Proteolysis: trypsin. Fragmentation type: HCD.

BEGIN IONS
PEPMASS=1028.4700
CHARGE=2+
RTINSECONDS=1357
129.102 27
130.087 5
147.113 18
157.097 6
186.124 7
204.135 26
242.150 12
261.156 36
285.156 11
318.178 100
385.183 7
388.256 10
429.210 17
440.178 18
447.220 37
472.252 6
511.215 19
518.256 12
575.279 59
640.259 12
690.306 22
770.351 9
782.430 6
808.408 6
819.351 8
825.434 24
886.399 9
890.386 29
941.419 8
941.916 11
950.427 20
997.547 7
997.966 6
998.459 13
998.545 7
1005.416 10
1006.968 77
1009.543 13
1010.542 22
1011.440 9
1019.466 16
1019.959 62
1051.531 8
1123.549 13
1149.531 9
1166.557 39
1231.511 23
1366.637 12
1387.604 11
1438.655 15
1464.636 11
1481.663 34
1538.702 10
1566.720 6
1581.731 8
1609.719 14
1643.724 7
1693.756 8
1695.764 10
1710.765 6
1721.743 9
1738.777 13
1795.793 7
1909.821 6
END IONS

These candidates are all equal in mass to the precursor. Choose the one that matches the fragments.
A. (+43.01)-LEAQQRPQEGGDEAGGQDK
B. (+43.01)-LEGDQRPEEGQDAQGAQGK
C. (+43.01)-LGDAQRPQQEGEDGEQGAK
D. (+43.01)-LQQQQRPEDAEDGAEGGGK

D: (+43.01)-LQQQQRPEDAEDGAEGGGK. b and y ions matched: 10 for A, 5 for B, 6 for C and 27 for D.

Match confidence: 0.99
Fragment annotation: y4 (318.18), parent-NH3++ (1019.96), y7 (575.28), b9 (1166.56), y5 (447.22), y3 (261.16), b12 (1481.66), y10 (890.39), a1 (129.10), y2 (204.14), b6 (825.43), y13 (1231.51), y8 (690.31), y18++ (950.43), y1 (147.11), y5-H2O (429.21), parent-H2O++ (1019.47), b14 (1609.72), b15 (1738.78), y6 (518.26), b11 (1366.64), b12-NH3 (1464.64), y14 (1387.60), y18-NH3++ (941.92), b2 (285.16), y11 (1005.42), y17++ (886.40), b9-NH3 (1149.53), b15-NH3 (1721.74), y18-H2O++ (941.42), y9 (819.35), b8 (1051.53), a14 (1581.73), y2-H2O (186.12), y16 (1643.72), internal-QQQ (385.18), b16 (1795.79), a15 (1710.77), b6-NH3 (808.41), b1 (157.10), b18 (1909.82), y1-NH3 (130.09)